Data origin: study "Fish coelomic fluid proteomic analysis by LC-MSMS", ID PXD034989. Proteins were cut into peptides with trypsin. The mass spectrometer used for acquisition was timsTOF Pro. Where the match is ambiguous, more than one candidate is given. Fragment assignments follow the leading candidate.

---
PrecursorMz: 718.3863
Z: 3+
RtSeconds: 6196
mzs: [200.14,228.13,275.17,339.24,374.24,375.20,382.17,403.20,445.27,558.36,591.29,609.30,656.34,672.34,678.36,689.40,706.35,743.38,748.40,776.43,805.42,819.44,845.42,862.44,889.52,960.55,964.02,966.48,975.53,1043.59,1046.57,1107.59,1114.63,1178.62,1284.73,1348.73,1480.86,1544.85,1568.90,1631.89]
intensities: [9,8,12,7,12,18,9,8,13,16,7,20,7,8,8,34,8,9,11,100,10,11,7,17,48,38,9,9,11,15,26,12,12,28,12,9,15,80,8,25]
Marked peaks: 776.43 [y8] | 1544.85 [y16] | 889.52 [y9] | 960.55 [y10] | 689.40 [y7] | 1178.62 [y12] | 1046.57 [b10] | 1631.89 [y17] | 609.30 [b5] | 375.20 [b3] | 862.44 [b8] | 558.36 [y6] | 1043.59 [y11-CH4SO] | 1480.86 [y16-CH4SO] | 445.27 [y5] | 275.17 [y3] | 1107.59 [y11] | 1284.73 [y14-CH4SO] | 1114.63 [y12-CH4SO] | 374.24 [y4] | 975.53 [b9] | 805.42 [b7] | 1348.73 [y14] | 200.14 [a2] | 382.17 [internal FFS] | 228.13 [b2] | 706.35 [b6] | 403.20 [internal IAM(ox)A] | 678.36 [a6] | 591.29 [b5-H2O] | 845.42 [b8-NH3]
Best match: NIFFSPVGIAM(ox)ALSMLAVGAK (secure, 98%)
Modified residues: oxidation on M11
Calculated mass: 2152.1425 Da
Mass error: -2.5 ppm
Share of listed intensity explained: 89%
Bond coverage: 17 of 20
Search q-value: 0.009
Precursor neutral mass: 2152.137 Da
Order not fixed by the main ion series: N1-I2, G19-K21